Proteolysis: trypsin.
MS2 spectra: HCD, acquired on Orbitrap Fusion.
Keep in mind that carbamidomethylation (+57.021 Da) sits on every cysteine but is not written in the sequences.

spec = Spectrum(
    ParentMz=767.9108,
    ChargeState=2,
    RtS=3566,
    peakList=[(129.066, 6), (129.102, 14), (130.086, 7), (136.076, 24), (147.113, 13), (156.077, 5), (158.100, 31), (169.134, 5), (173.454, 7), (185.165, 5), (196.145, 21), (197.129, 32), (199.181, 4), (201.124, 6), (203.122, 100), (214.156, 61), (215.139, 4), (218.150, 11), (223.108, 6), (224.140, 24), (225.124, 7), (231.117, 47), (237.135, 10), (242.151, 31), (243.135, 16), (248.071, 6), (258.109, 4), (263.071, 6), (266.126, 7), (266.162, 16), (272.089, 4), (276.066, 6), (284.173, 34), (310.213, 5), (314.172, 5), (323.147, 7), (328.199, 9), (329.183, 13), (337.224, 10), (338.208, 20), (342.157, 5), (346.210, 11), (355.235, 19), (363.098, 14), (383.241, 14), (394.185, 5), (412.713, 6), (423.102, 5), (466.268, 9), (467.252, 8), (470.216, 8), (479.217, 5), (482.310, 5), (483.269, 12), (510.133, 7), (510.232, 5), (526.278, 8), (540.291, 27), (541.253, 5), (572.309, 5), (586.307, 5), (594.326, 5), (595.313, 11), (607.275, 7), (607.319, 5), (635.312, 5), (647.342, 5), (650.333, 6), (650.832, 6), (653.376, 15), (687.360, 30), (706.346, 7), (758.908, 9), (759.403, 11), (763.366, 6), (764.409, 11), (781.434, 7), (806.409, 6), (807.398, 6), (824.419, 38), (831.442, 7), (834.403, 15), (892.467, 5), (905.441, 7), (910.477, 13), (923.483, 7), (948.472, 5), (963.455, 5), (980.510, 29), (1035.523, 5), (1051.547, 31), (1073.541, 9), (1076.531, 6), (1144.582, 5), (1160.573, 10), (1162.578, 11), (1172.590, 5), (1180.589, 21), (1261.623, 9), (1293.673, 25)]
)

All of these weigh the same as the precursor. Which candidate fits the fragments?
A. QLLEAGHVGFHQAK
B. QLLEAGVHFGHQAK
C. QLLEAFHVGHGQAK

It's B: QLLEAGVHFGHQAK.

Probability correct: 0.99
Identified fragments:
| m/z | ion |
|---|---|
| 129.066 | internal AG |
| 129.102 | y1-H2O |
| 130.086 | y1-NH3 |
| 147.113 | y1 |
| 201.124 | y2-NH3 |
| 214.156 | a2 |
| 215.139 | internal LE-CO |
| 218.150 | y2 |
| 224.140 | b2-H2O |
| 225.124 | b2-NH3 |
| 237.135 | internal VH |
| 242.151 | b2 |
| 243.135 | internal LE |
| 258.109 | internal EAG |
| 266.126 | internal HQ |
| 314.172 | internal LEA |
| 323.147 | internal GHQ |
| 328.199 | y3-H2O |
| 329.183 | y3-NH3 |
| 337.224 | b3-H2O |
| 338.208 | b3-NH3 |
| 342.157 | internal HFG |
| 346.210 | y3 |
| 355.235 | b3 |
| 394.185 | internal GHQA |
| 412.713 | y7++ |
| 466.268 | b4-H2O |
| 467.252 | b4-NH3 |
| 470.216 | internal FGHQ |
| 479.217 | internal HFGH |
| 483.269 | y4 |
| 526.278 | y10++ |
| 540.291 | y5 |
| 586.307 | b11-H2O++ |
| 594.326 | b6-H2O |
| 595.313 | b11++ |
| 647.342 | y12++ |
| 650.333 | b12-H2O++ |
| 650.832 | b12-NH3++ |
| 687.360 | y6 |
| 758.908 | precursor-H2O++ |
| 759.403 | precursor-NH3++ |
| 807.398 | y7-NH3 |
| 824.419 | y7 |
| 831.442 | b8-NH3 |
| 923.483 | y8 |
| 980.510 | y9 |
| 1035.523 | b10-NH3 |
| 1051.547 | y10 |
| 1162.578 | y11-H2O |
| 1172.590 | b11-NH3 |
| 1180.589 | y11 |
| 1293.673 | y12 |
Likely co-fragmented peptide: MVISCDM[+15.9949]GETSYEQGNVVHK, 3+, precursor 767.34. Ions: b2 231.117, y2 284.173, y3 383.241, y4 482.310, y6 653.376, y7 781.434, y8 910.477, y9 1073.541, y10 1160.573, y11 1261.623